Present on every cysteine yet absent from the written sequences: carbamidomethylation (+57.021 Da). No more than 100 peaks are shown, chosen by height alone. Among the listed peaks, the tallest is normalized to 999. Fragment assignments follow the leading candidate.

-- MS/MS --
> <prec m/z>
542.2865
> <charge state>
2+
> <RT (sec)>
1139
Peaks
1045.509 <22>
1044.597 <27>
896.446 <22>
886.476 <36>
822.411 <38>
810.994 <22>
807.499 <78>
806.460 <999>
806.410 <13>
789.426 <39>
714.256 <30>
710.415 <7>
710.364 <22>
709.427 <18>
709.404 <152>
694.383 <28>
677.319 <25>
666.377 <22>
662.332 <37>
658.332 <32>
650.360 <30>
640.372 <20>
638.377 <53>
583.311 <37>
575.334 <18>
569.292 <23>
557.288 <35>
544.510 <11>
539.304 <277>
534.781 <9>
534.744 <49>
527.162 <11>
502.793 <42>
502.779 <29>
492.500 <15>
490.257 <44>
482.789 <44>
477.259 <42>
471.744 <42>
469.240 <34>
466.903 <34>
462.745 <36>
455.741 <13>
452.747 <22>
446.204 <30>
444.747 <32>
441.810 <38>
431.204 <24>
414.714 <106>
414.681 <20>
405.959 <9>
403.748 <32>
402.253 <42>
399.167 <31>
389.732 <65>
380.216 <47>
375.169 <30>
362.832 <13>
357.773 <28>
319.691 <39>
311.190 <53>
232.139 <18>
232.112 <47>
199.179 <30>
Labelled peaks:
  232.139 y2 +GR
  402.253 y4 +AV
  539.304 y5 +H
  638.377 y6 +V
  319.691 y6 2+
  709.404 y7 +A
  806.460 y8 +P
  375.169 b3 +NYP
  446.204 b4 +A
  789.426 y8-NH3
  575.334 int. PAVHAV
Peptide call: NYPAVHAVGR
Confidence: near certain, 99%
Elemental formula: C48H74N16O13
Monoisotopic mass: 1082.5621 Da
Precursor error: -3.4 ppm
Matched intensity: 50%
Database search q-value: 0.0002
From protein: Leucyl aminopeptidase (CCNA_03032, A0A0H3CDR6)
Protein positions: 195-204
Taxon: Caulobacter vibrioides
Observed mass: 1082.558 Da
Termini: one end was not made by the enzyme

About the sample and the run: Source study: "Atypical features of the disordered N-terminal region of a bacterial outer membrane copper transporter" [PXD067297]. Organism: Caulobacter vibrioides NA1000. Recorded for this sample: strain: NA1000; medium: PYE. Digestion was done with trypsin. Acquired on timsTOF Pro.